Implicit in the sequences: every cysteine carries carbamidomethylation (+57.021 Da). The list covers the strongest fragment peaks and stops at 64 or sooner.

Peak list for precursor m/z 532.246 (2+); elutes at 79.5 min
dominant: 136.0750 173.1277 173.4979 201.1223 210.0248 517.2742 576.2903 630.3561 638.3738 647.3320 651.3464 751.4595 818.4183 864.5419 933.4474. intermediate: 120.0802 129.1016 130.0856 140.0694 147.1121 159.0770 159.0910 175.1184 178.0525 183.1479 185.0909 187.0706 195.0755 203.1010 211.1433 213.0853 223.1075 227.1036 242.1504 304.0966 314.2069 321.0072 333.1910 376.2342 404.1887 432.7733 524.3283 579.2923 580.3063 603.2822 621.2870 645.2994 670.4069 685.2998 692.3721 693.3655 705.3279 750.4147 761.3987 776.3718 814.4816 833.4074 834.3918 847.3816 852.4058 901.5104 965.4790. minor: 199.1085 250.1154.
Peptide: ETGEAGWWK
Conf.: 90%
Chemical formula: C49H66N12O15; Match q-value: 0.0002; Source protein: CD2-associated protein (Cd2ap, Q9JLQ0)
Ion assignments: 129.1016 (y_1-H2O) | 130.0856 (y_1-NH3) | 147.1121 (y_1) | 159.0910 (imm W) | 203.1010 (a_2) | 213.0853 (b_2-H2O) | 333.1910 (y_2) | 576.2903 (y_4) | 647.3320 (y_5) | 776.3718 (y_6)
Further peaks fit a co-eluting peptide: KFSEEPEVAANFTK (3+, m/z 532.94): 580.3063 (y_5) | 621.2870 (b_5) | 651.3464 (y_6) | 750.4147 (y_7) | 847.3816 (b_7)

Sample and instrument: The sample was obtained from Mus musculus. Proteins were digested with trypsin. The instrument was Orbitrap Fusion Lumos, and the fragmentation method was HCD.